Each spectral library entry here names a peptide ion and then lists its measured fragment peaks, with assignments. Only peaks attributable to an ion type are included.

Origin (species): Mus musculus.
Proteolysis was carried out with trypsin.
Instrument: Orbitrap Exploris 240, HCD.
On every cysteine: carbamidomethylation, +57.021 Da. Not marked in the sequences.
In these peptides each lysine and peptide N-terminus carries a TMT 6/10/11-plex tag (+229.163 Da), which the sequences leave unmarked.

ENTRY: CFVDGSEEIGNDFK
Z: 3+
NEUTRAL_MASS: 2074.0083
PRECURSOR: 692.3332
|mz|Intensity|annotation|
|---:|---:|---:|
|120.079|17|F immonium|
|172.069|7|int. GN|
|199.068|12|int. SE-H2O|
|217.079|6|int. SE|
|230.074|4|int. ND|
|230.166|38|intact tag|
|241.078|13|int. EE-H2O|
|259.089|12|int. EE|
|287.094|6|int. GND|
|362.200|6|a1|
|376.270|67|y1|
|390.195|28|b1|
|509.267|13|a2|
|523.336|100|y2|
|537.261|60|b2|
|608.333|13|a3|
|620.352|4|y3-H2O|
|636.328|64|b3|
|638.362|40|y3|
|735.376|6|y4-NH3|
|751.352|91|b4|
|752.402|27|y4|
|791.412|6|y5-H2O|
|792.396|31|y5-NH3|
|808.372|54|b5|
|809.423|95|y5|
|867.409|20|a6|
|877.392|50|b6-H2O|
|895.403|55|b6|
|905.479|5|y6-NH3|
|922.504|13|y6|
|996.449|23|a7|
|1006.435|12|b7-H2O|
|1024.444|73|b7|
|1125.489|25|a8|
|1135.474|6|b8-H2O|
|1153.484|74|b8|
Assignment confidence: very strong, 99%

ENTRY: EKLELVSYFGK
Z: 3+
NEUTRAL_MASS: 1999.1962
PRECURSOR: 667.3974
|mz|Intensity|annotation|
|---:|---:|---:|
|120.079|16|F immonium|
|136.074|21|Y immonium|
|230.167|59|intact tag|
|358.733|8|b2++|
|359.207|7|b1|
|376.270|29|y1|
|415.274|7|b3++|
|433.291|42|y2|
|479.796|100|b4++|
|536.337|61|b5++|
|580.357|54|y3|
|585.870|27|b6++|
|620.380|16|b7-H2O++|
|629.385|23|b7++|
|629.887|26|b7++ isotope|
|716.461|4|b2|
|743.417|31|y4|
|829.541|6|b3|
|830.447|45|y5|
|929.514|17|y6|
|958.581|18|b4|
|1042.595|8|y7|
|1043.673|5|a5|
|1071.664|14|b5|
|1170.737|6|b6|
|1257.767|6|b7|
Assignment confidence: very strong, 99%

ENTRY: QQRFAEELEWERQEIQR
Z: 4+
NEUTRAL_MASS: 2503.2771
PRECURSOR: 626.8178
|mz|Intensity|annotation|
|---:|---:|---:|
|120.079|37|F immonium|
|159.089|69|W immonium|
|175.116|100|y1|
|230.166|64|intact tag|
|321.692|49|b3++|
|358.223|44|b1|
|416.255|59|y3|
|545.294|26|y4|
|559.784|73|b7++|
|572.786|68|y8++|
|616.319|26|b8++|
|653.989|38|b13+++|
|673.348|44|y5|
|680.845|79|b9++|
|681.345|87|b9++ isotope|
|693.848|64|y10++|
|697.002|83|b14+++|
|812.425|35|y6-NH3|
|822.890|36|y12++|
|858.406|75|y13++|
|941.467|30|y7-NH3|
Assignment confidence: very strong, 99%

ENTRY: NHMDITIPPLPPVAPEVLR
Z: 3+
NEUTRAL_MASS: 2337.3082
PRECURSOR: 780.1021
|mz|Intensity|annotation|
|---:|---:|---:|
|110.070|18|H immonium|
|167.115|12|int. PP-CO|
|169.131|13|int. PV-CO|
|175.116|15|y1|
|183.146|18|int. IP-CO|
|195.110|19|int. PP|
|197.125|12|int. PV|
|211.141|15|int. IP|
|230.166|56|intact tag|
|308.192|31|int. IPP|
|344.208|13|b1|
|364.168|70|b4++|
|365.212|17|int. PPVA|
|420.709|13|b5++|
|440.759|11|y8++|
|453.271|11|a2|
|462.227|48|b6-H2O++|
|471.231|9|b6++|
|481.264|38|b2|
|489.285|50|y9++|
|596.332|10|y5-NH3|
|612.303|18|b3|
|613.357|26|y5|
|642.876|21|y12++|
|684.392|26|y6|
|727.327|78|b4|
|783.457|18|y7|
|840.409|36|b5|
|880.510|62|y8|
|923.445|61|b6-H2O|
|941.455|34|b6|
|960.536|11|y9-NH3|
|977.560|100|y9|
|1026.544|10|a7|
|1036.528|11|b7-H2O|
|1054.543|13|b7|
|1090.644|13|y10|
|1187.700|29|y11|
|1188.697|29|y11 isotope|
|1284.744|46|y12|
Assignment confidence: very strong, 99%

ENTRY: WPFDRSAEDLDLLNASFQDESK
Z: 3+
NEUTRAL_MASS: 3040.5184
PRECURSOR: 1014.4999
|mz|Intensity|annotation|
|---:|---:|---:|
|120.079|12|F immonium|
|228.131|5|int. LN|
|230.167|88|intact tag|
|376.270|22|y1|
|388.249|22|a1|
|416.243|40|b1|
|463.300|33|y2|
|466.246|5|b5++|
|574.331|11|y3-H2O|
|592.341|37|y3|
|609.799|4|b8++|
|660.361|6|b3|
|667.312|45|b9++|
|707.365|35|y4|
|723.854|6|b10++|
|772.360|5|b11-H2O++|
|775.385|19|b4|
|781.364|100|b11++|
|817.411|4|y5-H2O|
|818.394|12|y5-NH3|
|835.421|23|y5|
|837.906|25|b12++|
|894.448|11|b13++|
|894.949|17|b13++ isotope|
|951.467|18|b14++|
|982.488|21|y6|
|986.984|8|b15++|
|1021.499|6|b16-H2O++|
|1051.510|4|y7-H2O|
|1069.518|22|y7|
|1072.525|3|b7-NH3|
|1140.555|14|y8|
|1218.593|3|b8|
|1237.572|5|y9-NH3|
|1254.594|14|y9|
|1316.590|5|b9-NH3|
|1333.618|12|b9|
|1367.683|4|y10|
|1480.758|8|y11|
|1544.707|4|b11-NH3|
|1561.720|17|b11|
Assignment confidence: very strong, 99%